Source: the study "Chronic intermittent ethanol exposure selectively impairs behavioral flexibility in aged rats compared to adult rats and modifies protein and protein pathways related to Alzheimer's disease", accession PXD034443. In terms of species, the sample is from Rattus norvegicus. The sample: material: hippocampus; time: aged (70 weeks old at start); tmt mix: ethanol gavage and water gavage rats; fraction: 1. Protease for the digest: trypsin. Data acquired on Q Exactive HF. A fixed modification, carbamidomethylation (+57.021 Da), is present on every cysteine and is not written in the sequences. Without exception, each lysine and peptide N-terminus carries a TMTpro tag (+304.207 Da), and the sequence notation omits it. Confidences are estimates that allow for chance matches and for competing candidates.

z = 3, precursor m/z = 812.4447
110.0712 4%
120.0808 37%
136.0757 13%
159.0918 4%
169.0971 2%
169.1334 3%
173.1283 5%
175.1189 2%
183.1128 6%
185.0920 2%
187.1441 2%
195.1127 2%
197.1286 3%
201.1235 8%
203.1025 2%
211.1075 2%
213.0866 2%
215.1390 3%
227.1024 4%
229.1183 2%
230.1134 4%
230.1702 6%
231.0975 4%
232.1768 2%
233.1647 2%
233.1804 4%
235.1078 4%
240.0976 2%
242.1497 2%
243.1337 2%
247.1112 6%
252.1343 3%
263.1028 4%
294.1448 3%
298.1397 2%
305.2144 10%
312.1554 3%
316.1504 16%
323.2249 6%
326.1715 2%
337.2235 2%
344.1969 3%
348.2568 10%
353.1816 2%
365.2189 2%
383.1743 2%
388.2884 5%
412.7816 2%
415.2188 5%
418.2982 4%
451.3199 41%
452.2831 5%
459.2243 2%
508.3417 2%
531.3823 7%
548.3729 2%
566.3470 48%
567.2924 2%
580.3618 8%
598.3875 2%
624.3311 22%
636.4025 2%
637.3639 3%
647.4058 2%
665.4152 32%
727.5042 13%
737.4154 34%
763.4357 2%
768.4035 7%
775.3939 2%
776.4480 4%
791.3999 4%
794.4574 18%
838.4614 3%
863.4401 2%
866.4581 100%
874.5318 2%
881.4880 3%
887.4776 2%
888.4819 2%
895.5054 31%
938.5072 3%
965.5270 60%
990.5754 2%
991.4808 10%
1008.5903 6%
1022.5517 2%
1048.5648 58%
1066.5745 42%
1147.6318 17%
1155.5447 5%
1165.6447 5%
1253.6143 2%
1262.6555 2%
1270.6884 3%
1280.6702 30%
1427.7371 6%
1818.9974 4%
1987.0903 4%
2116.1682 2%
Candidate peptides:
1. FGDLEVTVDFLTEVDK: firm
Modifications: only the fixed ones; Molecular formula: C99[13C]14H177N19[15N]4O35; Mass error: -0.2 ppm; Matched intensity: 76%; Bond coverage: 14 of 15; Stretches of unproven order: G2-D3
Annotated peaks: 451.3199 (y(1)), 566.3470 (y(2)), 665.4152 (y(3)), 794.4574 (y(4)), 895.5054 (y(5)), 1008.5903 (y(6)), 1270.6884 (y(8)), 452.2831 (b(1)), 624.3311 (b(3)), 737.4154 (b(4)), 866.4581 (b(5)), 965.5270 (b(6)), 1066.5745 (b(7)), 1165.6447 (b(8)), 1280.6702 (b(9)), 1427.7371 (b(10)), 647.4058 (y(3)-H2O), 776.4480 (y(4)-H2O), 990.5754 (y(6)-H2O), 1048.5648 (b(7)-H2O), 1147.6318 (b(8)-H2O), 1262.6555 (b(9)-H2O), 838.4614 (a(5)), 173.1283 (int VT-CO), 183.1128 (int VT-H2O), 187.1441 (int LT-CO), 197.1286 (int LT-H2O), 201.1235 (int VT), 203.1025 (int TE-CO), 213.0866 (int TE-H2O), 215.1390 (int LT), 229.1183 (int DL), 231.0975 (int TE), 235.1078 (int DF-CO), 243.1337 (int LE), 263.1028 (int DF), 298.1397 (int TVD-H2O), 316.1504 (int TVD), 415.2188 (int VTVD), 120.0808 (imm. F), 305.2144 (intact tag)